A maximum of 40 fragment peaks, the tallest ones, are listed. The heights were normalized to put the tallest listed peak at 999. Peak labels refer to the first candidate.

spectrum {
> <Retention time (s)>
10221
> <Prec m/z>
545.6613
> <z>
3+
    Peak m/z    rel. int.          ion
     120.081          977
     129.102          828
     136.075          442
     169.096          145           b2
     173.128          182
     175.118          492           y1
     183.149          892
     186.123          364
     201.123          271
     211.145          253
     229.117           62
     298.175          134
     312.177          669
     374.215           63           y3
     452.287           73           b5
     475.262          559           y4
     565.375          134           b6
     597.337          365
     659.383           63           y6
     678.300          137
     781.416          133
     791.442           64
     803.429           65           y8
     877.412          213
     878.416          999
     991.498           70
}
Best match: APAIVILGPGSLATAQR
Probability correct: 90%
Modifications: none
Molecular formula: C73H127N21O21
Calculated mass: 1633.9515 Da
Mass error: +6.4 ppm
Share of listed intensity explained: 18%
Bond coverage: 8 of 16
Source protein: Precorrin-3B C17-methyltransferase (cobJ, Q88DJ9)
Position in protein: 9-25
Organism: Pseudomonas putida

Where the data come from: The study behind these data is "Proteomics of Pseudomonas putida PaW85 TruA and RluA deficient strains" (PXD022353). The sample analysed here came from Pseudomonas putida KT2440. Conditions of this sample: strain: PaW85 (KT2440 isogenic); material: whole cells; genotype: truA deletion; medium: M9 glucose + casamino acids; time: mid-log phase. The digest was prepared with trypsin. Measured on LTQ Orbitrap XL.